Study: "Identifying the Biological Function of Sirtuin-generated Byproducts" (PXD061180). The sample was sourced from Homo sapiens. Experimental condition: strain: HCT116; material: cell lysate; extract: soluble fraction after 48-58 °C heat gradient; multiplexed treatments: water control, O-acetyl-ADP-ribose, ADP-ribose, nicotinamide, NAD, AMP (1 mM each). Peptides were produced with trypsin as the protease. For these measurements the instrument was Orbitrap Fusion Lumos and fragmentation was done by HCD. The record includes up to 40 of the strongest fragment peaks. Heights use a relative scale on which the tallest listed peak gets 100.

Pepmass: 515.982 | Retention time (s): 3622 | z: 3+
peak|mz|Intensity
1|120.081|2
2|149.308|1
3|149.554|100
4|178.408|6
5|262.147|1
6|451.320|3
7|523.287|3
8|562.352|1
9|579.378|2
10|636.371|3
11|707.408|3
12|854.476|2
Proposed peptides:
* (tmtpro)-AM(ox)LAFLQK(tmtpro) [very likely]
Calculated monoisotopic mass: 1544.9246 Da; Share of listed intensity explained: 15%; Backbone bonds with an ion: 6 of 7; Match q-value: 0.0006; From protein: Platelet-activating factor acetylhydrolase 2, cytoplasmic (PAFAH2, Q99487); Position in protein: 352-359; Taxon: Homo sapiens
Fragment assignments: b2 (523.287); y1 (451.320); b4 (707.408); b3 (636.371); y2 (579.378); immonium F (120.081); b5 (854.476); y2-NH3 (562.352)